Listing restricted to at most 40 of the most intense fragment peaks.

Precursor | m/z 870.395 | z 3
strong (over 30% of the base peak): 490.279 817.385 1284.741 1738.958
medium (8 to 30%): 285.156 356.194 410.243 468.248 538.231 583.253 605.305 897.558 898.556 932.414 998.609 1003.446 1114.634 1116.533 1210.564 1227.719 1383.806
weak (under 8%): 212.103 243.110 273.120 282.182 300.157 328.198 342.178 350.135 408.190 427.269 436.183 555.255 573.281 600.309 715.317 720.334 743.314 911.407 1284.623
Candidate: GTNYFPNSLGGGC[+57.0215]PALADPDDPAFR
Reliability: 90%
Also possible: -
PTMs: carbamidomethylation on C13 | Chemical formula: C114H165N31O38S | Calculated mass: 2608.1653 Da | Explained intensity: 55% | Bonds covered: 11 of 24 | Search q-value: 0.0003 | Protein: Catalase (katE, A0ABY3ZCM1) | Location: 398-422 | Organism: Streptomyces rimosus | Precursor neutral mass: 2608.163 Da | Order not shown by the fragments: G1-N3, P6-C13, P14-A15, P22-R25
What each peak is: 212.103 is internal PN | 273.120 is b3 | 282.182 is internal PAL | 285.156 is internal LGGG | 300.157 is internal LAD | 408.190 is a4 | 436.183 is b4 | 468.248 is internal PALAD | 490.279 is y4 | 555.255 is a5 | 583.253 is b5 | 605.305 is y5 | 720.334 is y6 | 817.385 is y7 | 932.414 is y8 | 1003.446 is y9 | 1116.533 is y10 | 1284.623 is y12

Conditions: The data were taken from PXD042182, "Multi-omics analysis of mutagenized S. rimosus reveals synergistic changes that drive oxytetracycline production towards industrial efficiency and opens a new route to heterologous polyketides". The material is from Streptomyces rimosus subsp. rimosus. Recorded for this sample: material: cells. Enzyme used for proteolysis: trypsin. Data were collected on Q Exactive HF. The software merged each recognised isotope cluster into one peak at charge 1.